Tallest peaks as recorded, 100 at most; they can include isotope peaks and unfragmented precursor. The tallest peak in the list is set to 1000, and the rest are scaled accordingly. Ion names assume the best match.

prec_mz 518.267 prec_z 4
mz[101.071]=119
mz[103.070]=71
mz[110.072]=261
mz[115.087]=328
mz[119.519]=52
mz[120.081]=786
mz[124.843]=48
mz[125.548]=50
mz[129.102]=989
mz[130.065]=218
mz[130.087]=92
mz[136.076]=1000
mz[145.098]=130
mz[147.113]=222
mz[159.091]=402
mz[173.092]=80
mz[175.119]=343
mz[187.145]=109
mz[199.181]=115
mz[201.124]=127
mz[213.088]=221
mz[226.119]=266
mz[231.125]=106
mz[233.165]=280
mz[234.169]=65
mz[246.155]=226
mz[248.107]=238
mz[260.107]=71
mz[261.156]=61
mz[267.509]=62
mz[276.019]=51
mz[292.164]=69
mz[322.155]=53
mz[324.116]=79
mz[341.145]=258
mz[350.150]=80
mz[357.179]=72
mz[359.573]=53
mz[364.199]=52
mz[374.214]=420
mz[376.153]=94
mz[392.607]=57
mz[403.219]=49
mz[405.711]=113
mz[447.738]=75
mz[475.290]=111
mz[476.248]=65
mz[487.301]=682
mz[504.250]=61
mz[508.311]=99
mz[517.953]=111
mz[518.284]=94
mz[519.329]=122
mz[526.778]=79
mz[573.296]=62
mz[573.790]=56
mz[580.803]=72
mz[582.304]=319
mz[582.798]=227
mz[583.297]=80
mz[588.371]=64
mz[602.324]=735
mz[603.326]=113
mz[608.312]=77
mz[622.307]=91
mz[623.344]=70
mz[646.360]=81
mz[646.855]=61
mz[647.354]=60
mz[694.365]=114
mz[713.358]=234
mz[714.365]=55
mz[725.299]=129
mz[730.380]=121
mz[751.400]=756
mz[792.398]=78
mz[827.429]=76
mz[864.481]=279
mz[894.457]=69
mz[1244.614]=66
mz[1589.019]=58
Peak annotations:
175.119,y1 +R
246.155,y2 +A
374.214,y3 +Q
487.301,y4 +L
602.324,y5 +D
730.380,y6 +Q
827.429,y7 +P
292.164,b2 +KY
894.457,b7
447.738,b7²⁺
622.307,b9²⁺ +WY
713.358,y6-NH3
357.179,y6-NH3²⁺
405.711,y7-NH3²⁺
341.145,int. PQD
101.071,Imm-Q
136.076,Imm-Y
159.091,Imm-W
603.326,y5 iso1
714.365,y6-NH3 iso1
Suggested sequence: KYKVPDYWYPQDLQAR
Estimated confidence: 99%
Competing matches: none
Mods: none | Formula: C98H140N24O26 | Theoretical neutral mass: 2069.0371 Da | Matched intensity: 37% | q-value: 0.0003 | From protein: Glutathione S-transferase theta-1 (GSTT1, P30711) | Position in protein: 77-92 | Taxon: Homo sapiens | Measured neutral mass: 2069.039 Da | Residues whose order the peaks leave open: K1-Y2, K3-Y7, W8-Y9

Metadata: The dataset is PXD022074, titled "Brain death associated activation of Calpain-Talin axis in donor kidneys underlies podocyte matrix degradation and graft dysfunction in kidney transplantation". This sample is of Homo sapiens origin. Sample details: run type: fraction series; material: kidney cortex biopsy, pooled; fraction: gel slice 19. The sample was digested using trypsin. Instrument used: Q Exactive HF.